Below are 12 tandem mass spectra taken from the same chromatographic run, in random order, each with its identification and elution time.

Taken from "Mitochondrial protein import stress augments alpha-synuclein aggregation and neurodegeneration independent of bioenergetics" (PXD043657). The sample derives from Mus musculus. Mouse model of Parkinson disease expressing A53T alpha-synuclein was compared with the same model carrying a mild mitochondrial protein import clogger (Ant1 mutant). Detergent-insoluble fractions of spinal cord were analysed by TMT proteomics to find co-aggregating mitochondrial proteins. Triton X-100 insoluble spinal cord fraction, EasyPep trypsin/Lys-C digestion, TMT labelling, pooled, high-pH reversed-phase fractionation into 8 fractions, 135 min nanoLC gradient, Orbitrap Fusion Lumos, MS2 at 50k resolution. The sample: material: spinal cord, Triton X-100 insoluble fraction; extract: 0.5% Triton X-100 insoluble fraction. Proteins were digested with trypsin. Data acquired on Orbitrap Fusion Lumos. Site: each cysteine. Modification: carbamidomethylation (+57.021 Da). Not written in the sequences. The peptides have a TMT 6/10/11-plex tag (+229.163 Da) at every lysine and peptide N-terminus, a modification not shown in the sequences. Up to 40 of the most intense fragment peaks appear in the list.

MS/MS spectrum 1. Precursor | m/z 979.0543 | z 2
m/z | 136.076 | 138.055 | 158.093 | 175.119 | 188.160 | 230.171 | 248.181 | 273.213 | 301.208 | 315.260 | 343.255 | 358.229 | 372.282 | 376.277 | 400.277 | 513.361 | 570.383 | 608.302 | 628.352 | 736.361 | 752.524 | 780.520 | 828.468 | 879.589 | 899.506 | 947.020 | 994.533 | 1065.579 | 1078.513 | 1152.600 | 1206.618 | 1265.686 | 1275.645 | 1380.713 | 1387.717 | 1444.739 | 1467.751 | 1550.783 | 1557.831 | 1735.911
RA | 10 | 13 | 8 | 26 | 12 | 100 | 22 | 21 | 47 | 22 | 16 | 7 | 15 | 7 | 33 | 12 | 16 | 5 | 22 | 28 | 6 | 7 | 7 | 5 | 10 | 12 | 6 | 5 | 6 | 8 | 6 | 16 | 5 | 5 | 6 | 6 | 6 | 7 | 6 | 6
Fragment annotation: 175.119 y1 +R, 608.302 y6, 736.361 y7 +Q, 1078.513 y11, 1387.717 y14 +PLV, 1444.739 y15 +G, 1557.831 y16 +L, 301.208 b1 +A, 400.277 b2 +V, 513.361 b3 +L, 570.383 b4 +G, 780.520 b6 +PL, 879.589 b7 +V, 158.093 y1-NH3, 273.213 a1, 372.282 a2, 752.524 a6, 230.171 tag ion
Call: AVLGPLVGAVDQGTSSTR 99%
Elution time: 91.8 minutes

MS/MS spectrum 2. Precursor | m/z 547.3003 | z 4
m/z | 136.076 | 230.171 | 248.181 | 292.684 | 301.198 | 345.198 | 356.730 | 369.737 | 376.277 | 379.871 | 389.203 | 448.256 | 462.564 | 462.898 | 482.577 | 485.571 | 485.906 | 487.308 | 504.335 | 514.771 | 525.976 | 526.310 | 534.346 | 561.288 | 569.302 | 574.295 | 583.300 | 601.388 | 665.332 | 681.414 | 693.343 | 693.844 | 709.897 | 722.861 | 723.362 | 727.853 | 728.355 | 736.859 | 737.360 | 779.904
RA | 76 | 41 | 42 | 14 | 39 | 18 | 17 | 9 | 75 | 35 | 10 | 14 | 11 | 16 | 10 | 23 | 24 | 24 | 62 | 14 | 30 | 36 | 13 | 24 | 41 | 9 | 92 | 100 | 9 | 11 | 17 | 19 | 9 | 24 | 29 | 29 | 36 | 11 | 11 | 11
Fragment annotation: 376.277 y1 +K, 504.335 y2 +Q, 601.388 y3 +P, 301.198 y3++, 345.198 b1 +D, 514.771 b7++, 583.300 b8++ +H, 389.203 b8+++, 693.343 b10++ +YG, 462.564 b10+++, 736.859 b11++ +S, 487.308 y2-NH3, 292.684 y3-NH3++, 574.295 b8-H2O++, 727.853 b11-H2O++, 136.076 imm(Y), 230.171 tag ion, 462.898 b10+++ isotope, 693.844 b10++ isotope, 728.355 b11-H2O++ isotope, 737.360 b11++ isotope
Call: DSHTRTTHYGSLPQK 99%
Elution time: 30.8 minutes

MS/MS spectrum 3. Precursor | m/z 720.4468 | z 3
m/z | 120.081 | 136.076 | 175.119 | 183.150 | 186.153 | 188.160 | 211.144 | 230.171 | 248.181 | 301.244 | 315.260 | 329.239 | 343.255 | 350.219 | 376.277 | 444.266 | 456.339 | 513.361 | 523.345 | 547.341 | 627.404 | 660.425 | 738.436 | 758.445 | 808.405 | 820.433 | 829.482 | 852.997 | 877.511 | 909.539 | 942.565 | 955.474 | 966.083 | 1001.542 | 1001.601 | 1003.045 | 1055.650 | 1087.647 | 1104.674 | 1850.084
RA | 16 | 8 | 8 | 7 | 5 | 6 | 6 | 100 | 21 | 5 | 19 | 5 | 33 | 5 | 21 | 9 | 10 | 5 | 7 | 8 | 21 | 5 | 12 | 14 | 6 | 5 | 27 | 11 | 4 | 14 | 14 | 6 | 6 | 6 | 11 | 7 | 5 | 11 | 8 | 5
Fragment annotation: 376.277 y1 +K, 523.345 y2 +F, 738.436 y4 +SQ, 1104.674 y7 +PLR, 343.255 b1 +L, 456.339 b2 +I, 513.361 b3 +G, 627.404 b4 +N, 758.445 b5 +M, 829.482 b6 +A, 942.565 b7 +L, 1055.650 b8 +L, 877.511 y5-NH3, 1087.647 y7-NH3, 315.260 a1, 183.150 internal LP-CO, 211.144 internal LP, 120.081 imm(F), 230.171 tag ion
Call: LIGNMALLPLRSQFK 99%
Elution time: 114.7 minutes

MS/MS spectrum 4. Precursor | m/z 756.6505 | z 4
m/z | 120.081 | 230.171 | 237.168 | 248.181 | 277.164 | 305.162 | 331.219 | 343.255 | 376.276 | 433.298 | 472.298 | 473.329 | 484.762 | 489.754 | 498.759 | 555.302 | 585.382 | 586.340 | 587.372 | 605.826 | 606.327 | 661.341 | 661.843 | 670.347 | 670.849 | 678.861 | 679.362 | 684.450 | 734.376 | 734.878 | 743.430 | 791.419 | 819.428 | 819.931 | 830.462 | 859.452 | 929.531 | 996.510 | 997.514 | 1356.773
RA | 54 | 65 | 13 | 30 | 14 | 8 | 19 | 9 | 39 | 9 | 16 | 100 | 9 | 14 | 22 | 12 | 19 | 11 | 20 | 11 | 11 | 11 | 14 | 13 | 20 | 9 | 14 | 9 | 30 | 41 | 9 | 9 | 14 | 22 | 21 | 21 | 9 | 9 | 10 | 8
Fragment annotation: 376.276 y1 +K, 473.329 y2 +P, 237.168 y2++, 587.372 y3 +N, 331.219 b1 +T, 586.340 b4 +PGT, 859.452 b6 +WS, 996.510 b7 +H, 498.759 b7++, 555.302 b8++ +I, 605.826 b9++ +T, 670.347 b10++ +E, 734.376 b11++ +Q, 819.428 b13++ +IG, 489.754 b7-H2O++, 661.341 b10-H2O++, 120.081 imm(F), 230.171 tag ion, 606.327 b9++ isotope, 661.843 b10-H2O++ isotope, 670.849 b10++ isotope, 734.878 b11++ isotope, 819.931 b13++ isotope, 997.514 b7 isotope
Call: TPGTWSHITEQIGM(ox)FSFTGLNPK 99%
Likely co-fragmented peptide: LELVSYFGK, charge 2, m/z 757.46; its peaks: 433.298 y2, 472.298 b2, 585.382 b3, 684.450 b4, 743.430 y4, 830.462 y5, 929.531 y6
Elution time: 114.6 minutes

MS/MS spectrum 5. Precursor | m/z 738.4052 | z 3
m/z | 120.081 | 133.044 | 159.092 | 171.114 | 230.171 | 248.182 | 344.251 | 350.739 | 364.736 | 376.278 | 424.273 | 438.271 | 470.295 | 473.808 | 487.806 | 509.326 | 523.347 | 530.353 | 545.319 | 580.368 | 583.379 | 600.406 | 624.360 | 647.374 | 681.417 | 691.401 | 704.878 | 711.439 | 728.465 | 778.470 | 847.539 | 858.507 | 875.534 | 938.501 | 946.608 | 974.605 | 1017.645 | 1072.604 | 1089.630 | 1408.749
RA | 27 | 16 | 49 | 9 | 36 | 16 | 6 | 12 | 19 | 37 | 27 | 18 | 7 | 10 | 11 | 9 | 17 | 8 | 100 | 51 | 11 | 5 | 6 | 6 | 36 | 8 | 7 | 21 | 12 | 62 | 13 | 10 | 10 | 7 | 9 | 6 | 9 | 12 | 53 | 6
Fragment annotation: 376.278 y1 +K, 523.347 y2 +F, 580.368 y3 +G, 681.417 y4 +T, 778.470 y5 +P, 938.501 y6 +C, 600.406 b3 +RTI, 728.465 b4 +Q, 364.736 b4++, 875.534 b5 +F, 438.271 b5++, 974.605 b6 +V, 487.806 b6++, 1089.630 b7 +D, 545.319 b7++, 470.295 b2-NH3, 583.379 b3-NH3, 711.439 b4-NH3, 858.507 b5-NH3, 1072.604 b7-NH3, 847.539 a5, 946.608 a6, 120.081 imm(F), 133.044 imm(C(cam)), 159.092 imm(W), 230.171 tag ion
Call: RTIQFVDWCPTGFK 99%
Elution time: 98.7 minutes

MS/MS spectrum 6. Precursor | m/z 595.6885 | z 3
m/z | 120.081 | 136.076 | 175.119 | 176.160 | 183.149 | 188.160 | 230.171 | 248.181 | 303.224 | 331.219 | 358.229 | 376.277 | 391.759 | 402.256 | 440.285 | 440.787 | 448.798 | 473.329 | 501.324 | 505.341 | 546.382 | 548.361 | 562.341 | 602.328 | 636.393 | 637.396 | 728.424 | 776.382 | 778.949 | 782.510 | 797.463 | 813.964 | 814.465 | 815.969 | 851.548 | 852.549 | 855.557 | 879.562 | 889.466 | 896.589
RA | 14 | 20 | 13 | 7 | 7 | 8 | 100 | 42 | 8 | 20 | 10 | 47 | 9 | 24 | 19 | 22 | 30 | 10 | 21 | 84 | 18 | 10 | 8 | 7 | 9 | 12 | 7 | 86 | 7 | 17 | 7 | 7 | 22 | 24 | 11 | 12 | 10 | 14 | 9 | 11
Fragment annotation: 376.277 y1 +K, 546.382 y3 +GL, 896.589 y6 +PPR, 448.798 y6++, 505.341 y7++ +I, 331.219 b1 +T, 402.256 b2 +A, 501.324 b3 +V, 776.382 b5 +CD, 889.466 b6 +I, 782.510 y5-NH3, 391.759 y5-NH3++, 879.562 y6-NH3, 440.285 y6-NH3++, 303.224 a1, 473.329 a3, 230.171 tag ion
Call: TAVCDIPPRGLK 99%
Elution time: 76.3 minutes

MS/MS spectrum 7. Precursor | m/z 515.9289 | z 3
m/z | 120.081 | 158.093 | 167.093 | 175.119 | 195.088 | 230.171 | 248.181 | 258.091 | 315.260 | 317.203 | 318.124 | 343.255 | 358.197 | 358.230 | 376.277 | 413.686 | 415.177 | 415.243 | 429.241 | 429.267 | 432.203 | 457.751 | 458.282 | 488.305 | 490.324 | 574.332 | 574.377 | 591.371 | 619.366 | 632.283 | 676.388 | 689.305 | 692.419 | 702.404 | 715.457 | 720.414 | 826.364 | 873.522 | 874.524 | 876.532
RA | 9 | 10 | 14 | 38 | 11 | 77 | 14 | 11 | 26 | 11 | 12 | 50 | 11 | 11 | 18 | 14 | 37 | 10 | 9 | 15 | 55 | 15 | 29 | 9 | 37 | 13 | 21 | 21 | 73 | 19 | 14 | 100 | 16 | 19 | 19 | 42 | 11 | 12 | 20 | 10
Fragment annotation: 175.119 y1 +R, 432.203 y3 +PC, 632.283 y5 +AE, 689.305 y6 +G, 826.364 y7 +H, 413.686 y7++, 343.255 b1 +I, 490.324 b2 +F, 619.366 b3 +E, 720.414 b4 +T, 429.241 b5++ +H, 457.751 b6++ +G, 158.093 y1-NH3, 318.124 y2-NH3, 415.177 y3-NH3, 702.404 b4-H2O, 315.260 a1, 591.371 a3, 692.419 a4, 167.093 internal HG-CO, 195.088 internal HG, 258.091 internal PC, 120.081 imm(F), 230.171 tag ion
Call: IFETHGAEPCR 99%
Elution time: 52.9 minutes

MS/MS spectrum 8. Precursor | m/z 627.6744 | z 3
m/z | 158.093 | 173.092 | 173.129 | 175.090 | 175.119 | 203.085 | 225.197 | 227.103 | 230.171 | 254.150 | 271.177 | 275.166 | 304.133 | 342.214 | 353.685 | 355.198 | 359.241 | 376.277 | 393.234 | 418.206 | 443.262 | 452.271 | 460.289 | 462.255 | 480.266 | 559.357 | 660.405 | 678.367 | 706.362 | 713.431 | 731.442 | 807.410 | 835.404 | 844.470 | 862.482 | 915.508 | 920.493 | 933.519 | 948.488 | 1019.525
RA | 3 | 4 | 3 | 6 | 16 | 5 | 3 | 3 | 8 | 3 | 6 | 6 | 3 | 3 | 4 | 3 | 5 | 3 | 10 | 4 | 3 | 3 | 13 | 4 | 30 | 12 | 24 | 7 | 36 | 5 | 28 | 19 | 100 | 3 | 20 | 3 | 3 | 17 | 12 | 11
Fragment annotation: 175.119 y1 +R, 359.241 y3 +AL, 460.289 y4 +T, 559.357 y5 +V, 660.405 y6 +T, 731.442 y7 +A, 862.482 y8 +M, 933.519 y9 +A, 393.234 b1 +Y, 480.266 b2 +S, 706.362 b4 +PE, 835.404 b5 +E, 948.488 b6 +I, 1019.525 b7 +A, 158.093 y1-NH3, 271.177 y2-NH3, 342.214 y3-NH3, 443.262 y4-NH3, 713.431 y7-H2O, 844.470 y8-H2O, 915.508 y9-H2O, 462.255 b2-H2O, 452.271 a2, 678.367 a4, 807.410 a5, 920.493 a6, 173.092 internal AT, 175.090 internal AM-CO, 203.085 internal AM, 227.103 internal PE, 304.133 internal MAT, 230.171 tag ion
Call: YSPEEIAMATVTALR 99%
Elution time: 122.0 minutes

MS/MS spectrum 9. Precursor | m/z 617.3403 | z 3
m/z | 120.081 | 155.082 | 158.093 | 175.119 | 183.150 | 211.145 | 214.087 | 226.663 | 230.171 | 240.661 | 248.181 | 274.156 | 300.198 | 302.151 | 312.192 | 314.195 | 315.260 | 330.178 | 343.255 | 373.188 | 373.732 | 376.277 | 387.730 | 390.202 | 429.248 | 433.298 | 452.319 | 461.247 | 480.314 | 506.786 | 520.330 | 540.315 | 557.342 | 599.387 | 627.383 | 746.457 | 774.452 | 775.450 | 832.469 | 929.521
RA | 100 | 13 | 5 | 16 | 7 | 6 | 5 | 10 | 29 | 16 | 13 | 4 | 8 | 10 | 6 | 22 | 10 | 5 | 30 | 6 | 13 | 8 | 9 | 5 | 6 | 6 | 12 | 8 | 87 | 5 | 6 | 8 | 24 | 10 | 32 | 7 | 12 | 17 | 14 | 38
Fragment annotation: 175.119 y1 +R, 557.342 y5, 775.450 y7 +FA, 832.469 y8 +G, 929.521 y9 +P, 343.255 b1 +L, 480.314 b2 +H, 240.661 b2++, 627.383 b3 +F, 314.195 b3++, 774.452 b4 +F, 387.730 b4++, 461.247 b5++ +M(ox), 158.093 y1-NH3, 330.178 y3-NH3, 540.315 y5-NH3, 315.260 a1, 452.319 a2, 599.387 a3, 746.457 a4, 155.082 internal PG, 183.150 internal PL-CO, 211.145 internal PL, 302.151 internal PGF, 312.192 internal PLT, 373.188 internal PGFA, 429.248 internal FAPL, 120.081 imm(F), 230.171 tag ion
Call: LHFFM(ox)PGFAPLTAR 99%
Elution time: 103.2 minutes

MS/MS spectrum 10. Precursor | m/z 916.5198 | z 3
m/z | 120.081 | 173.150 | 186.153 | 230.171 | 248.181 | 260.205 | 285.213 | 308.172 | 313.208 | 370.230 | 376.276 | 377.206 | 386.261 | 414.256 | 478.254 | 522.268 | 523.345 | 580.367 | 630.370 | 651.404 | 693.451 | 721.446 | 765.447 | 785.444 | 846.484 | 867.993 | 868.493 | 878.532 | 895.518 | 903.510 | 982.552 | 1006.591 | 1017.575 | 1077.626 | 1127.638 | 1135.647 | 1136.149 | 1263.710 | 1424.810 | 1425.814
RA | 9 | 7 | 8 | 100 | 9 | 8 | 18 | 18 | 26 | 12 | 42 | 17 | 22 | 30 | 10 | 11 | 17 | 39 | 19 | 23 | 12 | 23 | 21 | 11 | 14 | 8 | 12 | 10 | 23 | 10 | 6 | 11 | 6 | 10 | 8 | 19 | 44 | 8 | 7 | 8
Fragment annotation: 376.276 y1 +K, 523.345 y2 +F, 580.367 y3 +G, 651.404 y4 +A, 765.447 y5 +N, 878.532 y6 +L, 1006.591 y8 +GA, 1077.626 y9 +A, 1424.810 y12 +FSL, 1135.647 y20++, 377.206 b1 +M(ox), 478.254 b2 +T, 785.444 b5 +PPL, 630.370 y11-H2O++, 414.256 b2-CH4SO, 721.446 b5-CH4SO, 120.081 imm(F), 230.171 tag ion, 1136.149 y20++ isotope, 1425.814 y12 isotope
Call: M(ox)TPPLPARVDFSLAGALNAGFK 99%
Elution time: 117.5 minutes

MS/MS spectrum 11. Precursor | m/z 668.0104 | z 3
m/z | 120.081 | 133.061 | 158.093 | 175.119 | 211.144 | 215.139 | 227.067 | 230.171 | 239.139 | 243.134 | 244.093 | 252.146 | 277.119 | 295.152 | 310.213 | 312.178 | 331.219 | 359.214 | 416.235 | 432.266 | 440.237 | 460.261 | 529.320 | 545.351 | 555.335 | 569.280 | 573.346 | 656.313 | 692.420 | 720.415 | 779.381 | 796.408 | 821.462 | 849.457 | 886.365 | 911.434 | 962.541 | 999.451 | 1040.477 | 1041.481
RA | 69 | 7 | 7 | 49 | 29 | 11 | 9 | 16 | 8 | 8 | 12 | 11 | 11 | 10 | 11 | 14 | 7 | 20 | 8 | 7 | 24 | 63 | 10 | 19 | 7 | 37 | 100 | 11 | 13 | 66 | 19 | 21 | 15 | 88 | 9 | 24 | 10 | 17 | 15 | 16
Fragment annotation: 175.119 y1 +R, 312.178 y2 +H, 440.237 y3 +Q, 569.280 y4 +E, 796.408 y6 +QV, 911.434 y7 +D, 1040.477 y8 +E, 359.214 b1 +E, 460.261 b2 +T, 573.346 b3 +I, 720.415 b4 +F, 849.457 b5 +E, 962.541 b6 +L, 158.093 y1-NH3, 295.152 y2-NH3, 779.381 y6-NH3, 555.335 b3-H2O, 331.219 a1, 432.266 a2, 545.351 a3, 692.420 a4, 821.462 a5, 215.139 internal TI, 243.134 internal EL, 244.093 internal DQ, 277.119 internal FE, 120.081 imm(F), 230.171 tag ion, 1041.481 y8 isotope
Call: ETIFELEDQVEQHR 99%
Elution time: 100.3 minutes

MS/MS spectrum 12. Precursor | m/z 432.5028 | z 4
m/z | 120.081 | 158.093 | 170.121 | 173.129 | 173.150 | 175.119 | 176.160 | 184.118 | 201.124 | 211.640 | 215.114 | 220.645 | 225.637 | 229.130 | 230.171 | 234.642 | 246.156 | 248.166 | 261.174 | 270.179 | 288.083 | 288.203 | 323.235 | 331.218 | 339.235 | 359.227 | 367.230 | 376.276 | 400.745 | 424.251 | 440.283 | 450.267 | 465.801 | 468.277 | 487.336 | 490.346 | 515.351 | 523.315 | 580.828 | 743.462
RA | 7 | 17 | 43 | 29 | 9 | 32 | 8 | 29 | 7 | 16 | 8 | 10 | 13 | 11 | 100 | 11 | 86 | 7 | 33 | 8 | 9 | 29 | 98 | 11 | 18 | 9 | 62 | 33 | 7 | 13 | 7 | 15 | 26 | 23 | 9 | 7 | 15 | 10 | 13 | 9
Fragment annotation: 376.276 y1 +K, 323.235 y3++ +IR, 465.801 y6++ +GLD, 523.315 y7++ +D, 580.828 y8++ +D, 367.230 b1 +H, 184.118 b1++, 468.277 b2 +T, 234.642 b2++, 515.351 y2-NH3, 743.462 y4-NH3, 450.267 b2-H2O, 225.637 b2-H2O++, 339.235 a1, 440.283 a2, 173.129 internal TV-CO, 201.124 internal TV, 288.083 internal DDG, 230.171 tag ion
Call: HTVDDGLDIRK 99%
Elution time: 58.2 minutes